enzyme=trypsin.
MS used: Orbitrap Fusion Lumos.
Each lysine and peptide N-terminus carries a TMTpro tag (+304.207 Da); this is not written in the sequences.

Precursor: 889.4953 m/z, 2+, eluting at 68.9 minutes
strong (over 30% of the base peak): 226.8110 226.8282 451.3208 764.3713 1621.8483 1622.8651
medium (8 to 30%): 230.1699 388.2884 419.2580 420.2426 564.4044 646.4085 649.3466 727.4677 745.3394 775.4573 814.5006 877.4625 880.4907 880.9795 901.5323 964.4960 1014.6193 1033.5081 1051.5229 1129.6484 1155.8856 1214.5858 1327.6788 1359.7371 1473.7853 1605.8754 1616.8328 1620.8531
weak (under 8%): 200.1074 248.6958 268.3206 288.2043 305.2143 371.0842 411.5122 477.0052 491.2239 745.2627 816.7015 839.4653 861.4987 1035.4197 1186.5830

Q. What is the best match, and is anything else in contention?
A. NTEDLSSYLK 99%

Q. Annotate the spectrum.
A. b4 at 764.3713; y1 at 451.3208; b1 at 419.2580; y2 at 564.4044; y5 at 901.5323; b5 at 877.4625; y6 at 1014.6193; b8 at 1214.5858; y7 at 1129.6484; b6 at 964.4960; y3 at 727.4677; b9 at 1327.6788; y4 at 814.5006; prec-NH3(2+) at 880.9795; prec-H2O(2+) at 880.4907; b7 at 1051.5229; b3 at 649.3466; y9 at 1359.7371; b7-H2O at 1033.5081; cleaved tag at 305.2143